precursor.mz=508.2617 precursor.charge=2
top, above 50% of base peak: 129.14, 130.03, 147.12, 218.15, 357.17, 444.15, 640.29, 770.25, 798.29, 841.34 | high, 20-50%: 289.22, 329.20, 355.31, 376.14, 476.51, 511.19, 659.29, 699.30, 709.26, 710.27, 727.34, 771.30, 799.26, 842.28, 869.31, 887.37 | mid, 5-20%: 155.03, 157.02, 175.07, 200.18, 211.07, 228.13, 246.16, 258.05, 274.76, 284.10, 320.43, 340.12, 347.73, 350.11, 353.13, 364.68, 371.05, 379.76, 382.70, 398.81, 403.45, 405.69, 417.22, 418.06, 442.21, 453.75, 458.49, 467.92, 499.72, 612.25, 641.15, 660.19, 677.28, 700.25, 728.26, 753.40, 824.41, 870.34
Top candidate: RAEPGESAAK
Est. probability: 0.90
Competing matches: (+42.01)-QEAKNNAAK (0.05)
Calculated monoisotopic mass: 1014.5094 Da | Matched intensity: 46% | Cleavages seen: 7 of 9 | Observed mass: 1014.509 Da | Residues the ladder does not order: R1-A2, P4-G5
What each peak is, assuming the first:
a1: 129.14
y1: 147.12
a2: 200.18
b2-NH3: 211.07
y2: 218.15
b2: 228.13
y3: 289.22
a3: 329.20
b3-NH3: 340.12
b3: 357.17
y4: 376.14
b5: 511.19
b6: 640.29
b6 isotope: 641.15
y7: 659.29
y7 isotope: 660.19
b7: 727.34
b7 isotope: 728.26
b8: 798.29
b8 isotope: 799.26
b9: 869.31
b9 isotope: 870.34

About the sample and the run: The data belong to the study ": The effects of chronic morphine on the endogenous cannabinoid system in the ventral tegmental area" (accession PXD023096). The analysed material came from Rattus norvegicus. Conditions of this sample: strain: Sprague Dawley; material: ventral tegmental area tissue; extract: RIPA lysate, SDS-PAGE in-gel trypsin digest. The mass spectrometer was Orbitrap Fusion Lumos. Fragments were measured at unit resolution, so match them within 0.5 m/z.